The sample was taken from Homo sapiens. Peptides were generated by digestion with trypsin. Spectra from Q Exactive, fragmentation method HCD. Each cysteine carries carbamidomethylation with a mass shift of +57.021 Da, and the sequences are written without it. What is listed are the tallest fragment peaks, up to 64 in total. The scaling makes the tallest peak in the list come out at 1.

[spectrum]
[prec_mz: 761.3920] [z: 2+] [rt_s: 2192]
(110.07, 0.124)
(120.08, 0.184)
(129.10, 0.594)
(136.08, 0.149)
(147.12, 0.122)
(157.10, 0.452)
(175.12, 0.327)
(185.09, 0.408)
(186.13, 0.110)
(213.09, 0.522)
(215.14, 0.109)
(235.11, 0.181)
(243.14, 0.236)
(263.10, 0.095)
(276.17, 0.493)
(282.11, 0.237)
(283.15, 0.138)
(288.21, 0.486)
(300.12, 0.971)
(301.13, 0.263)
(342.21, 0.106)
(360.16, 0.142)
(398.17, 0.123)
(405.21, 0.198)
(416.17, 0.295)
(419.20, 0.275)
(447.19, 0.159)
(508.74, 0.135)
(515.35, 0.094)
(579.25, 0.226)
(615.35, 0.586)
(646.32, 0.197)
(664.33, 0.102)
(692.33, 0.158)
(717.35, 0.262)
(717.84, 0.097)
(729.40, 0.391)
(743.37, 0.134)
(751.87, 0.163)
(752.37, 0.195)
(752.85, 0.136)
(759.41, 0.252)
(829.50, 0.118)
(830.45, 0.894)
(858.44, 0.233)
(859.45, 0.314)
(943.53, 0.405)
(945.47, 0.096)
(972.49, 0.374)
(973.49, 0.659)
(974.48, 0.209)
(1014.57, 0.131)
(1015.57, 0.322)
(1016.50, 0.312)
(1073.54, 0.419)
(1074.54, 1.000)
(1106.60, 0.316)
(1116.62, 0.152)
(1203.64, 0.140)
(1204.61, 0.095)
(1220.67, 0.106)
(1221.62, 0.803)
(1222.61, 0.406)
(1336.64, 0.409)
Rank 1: DGKDYIALNEDLR (0.80); or DGKDYLALNEDLR (0.15)
These differ only by I and L, which have the same mass.
Peak annotations (first sequence): 136.08 (Y immonium) | 175.12 (y1) | 283.15 (b3-H2O) | 288.21 (y2) | 398.17 (b4-H2O) | 579.25 (b5) | 646.32 (y5) | 664.33 (a6) | 692.33 (b6) | 759.41 (y6) | 830.45 (y7) | 858.44 (b8-H2O) | 943.53 (y8) | 972.49 (b9-H2O) | 1106.60 (y9) | 1221.62 (y10)